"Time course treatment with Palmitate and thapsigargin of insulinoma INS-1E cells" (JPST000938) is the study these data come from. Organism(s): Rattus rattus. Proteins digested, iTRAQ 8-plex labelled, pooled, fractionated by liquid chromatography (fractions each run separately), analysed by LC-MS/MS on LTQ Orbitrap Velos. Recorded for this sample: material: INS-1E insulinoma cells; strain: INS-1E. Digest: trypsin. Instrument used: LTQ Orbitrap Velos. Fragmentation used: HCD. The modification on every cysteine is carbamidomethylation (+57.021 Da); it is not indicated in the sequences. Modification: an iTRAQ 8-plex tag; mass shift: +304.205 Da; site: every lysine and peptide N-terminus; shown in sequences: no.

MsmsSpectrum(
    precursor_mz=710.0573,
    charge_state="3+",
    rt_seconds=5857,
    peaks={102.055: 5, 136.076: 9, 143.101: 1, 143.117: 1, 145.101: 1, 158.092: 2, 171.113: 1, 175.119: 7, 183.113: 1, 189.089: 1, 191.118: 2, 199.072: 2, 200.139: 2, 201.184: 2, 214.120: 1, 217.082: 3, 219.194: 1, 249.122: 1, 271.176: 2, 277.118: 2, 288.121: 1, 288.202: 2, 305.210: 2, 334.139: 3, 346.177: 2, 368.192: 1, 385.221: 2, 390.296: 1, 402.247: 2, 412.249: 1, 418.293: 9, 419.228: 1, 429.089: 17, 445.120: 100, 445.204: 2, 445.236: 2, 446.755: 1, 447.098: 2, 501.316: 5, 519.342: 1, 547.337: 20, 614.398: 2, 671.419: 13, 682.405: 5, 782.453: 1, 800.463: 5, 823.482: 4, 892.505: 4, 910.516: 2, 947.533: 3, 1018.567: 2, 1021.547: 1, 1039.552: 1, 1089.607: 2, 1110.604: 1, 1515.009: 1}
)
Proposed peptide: LEYISEAAFEGLVNLR
Estimated confidence: 0.99
Elemental formula: C90[13C]7H154N23[15N]O29 | Theoretical neutral mass: 2127.1519 Da | Precursor error: -0.8 ppm | From protein: Leucine-rich repeat-containing protein 4B (Lrrc4b, P0CC10) | Residues: 197-212 | Neutral mass: 2127.150 Da | Residues whose order the peaks leave open: Y3-I4
Fragment ions:
  547.337 b2
  671.419 y6
  418.293 b1
  136.076 immonium Y
  175.119 y1
  800.463 y7
  102.055 immonium E
  682.405 a3
  501.316 y4
  892.505 b5-H2O
  823.482 b4
  947.533 y8
  334.139 int(FEG)
  402.247 y3
  1018.567 y9
  385.221 y3-NH3
  288.202 y2
  910.516 b5
  305.210 whole tag
  1089.607 y10
  614.398 y5
  271.176 y2-NH3
  158.092 y1-NH3
  390.296 a1
  1110.604 b7
  1021.547 b6-H2O
  519.342 a2
  1039.552 b6
  782.453 y7-H2O
  288.121 int(SEA)